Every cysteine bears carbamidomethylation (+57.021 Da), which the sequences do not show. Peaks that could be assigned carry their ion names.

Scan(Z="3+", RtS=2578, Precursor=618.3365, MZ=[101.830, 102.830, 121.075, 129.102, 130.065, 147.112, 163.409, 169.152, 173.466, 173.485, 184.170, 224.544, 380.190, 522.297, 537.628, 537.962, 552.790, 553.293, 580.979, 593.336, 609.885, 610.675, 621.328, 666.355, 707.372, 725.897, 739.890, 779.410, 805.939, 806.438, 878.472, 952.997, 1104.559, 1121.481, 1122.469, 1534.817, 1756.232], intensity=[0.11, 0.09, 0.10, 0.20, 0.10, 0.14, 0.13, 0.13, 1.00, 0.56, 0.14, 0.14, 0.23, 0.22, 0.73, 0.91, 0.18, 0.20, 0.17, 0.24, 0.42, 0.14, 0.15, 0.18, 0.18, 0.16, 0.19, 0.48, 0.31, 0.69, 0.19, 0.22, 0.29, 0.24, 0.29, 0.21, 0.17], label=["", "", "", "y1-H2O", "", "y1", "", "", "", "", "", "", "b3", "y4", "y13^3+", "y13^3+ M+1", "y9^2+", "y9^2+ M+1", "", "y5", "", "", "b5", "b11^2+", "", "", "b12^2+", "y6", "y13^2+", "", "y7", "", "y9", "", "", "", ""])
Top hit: LEHLQKPEVWAFVEK, 99%
PTMs: none
Precursor error: -0.3 ppm
Matched intensity: 47%
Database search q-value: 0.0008
Protein match: Adenosine kinase (ado1, B6JXE2)
Position in protein: 142-156
Species: Schizosaccharomyces japonicus
Order taken from the database: L1-E2, L4-Q5, P7-E8, V13-E14

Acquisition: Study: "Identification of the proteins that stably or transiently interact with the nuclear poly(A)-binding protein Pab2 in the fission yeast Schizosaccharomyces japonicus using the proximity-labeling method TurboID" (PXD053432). Biological source: Schizosaccharomyces japonicus. Experimental condition: material: vegetative cells; genotype: parental strain (untagged); treatment: no bait (parental control); extract: streptavidin enrichment of biotinylated proteins. The enzyme used for digestion was trypsin. The measurements used Orbitrap Fusion as the mass spectrometer and HCD for fragmentation.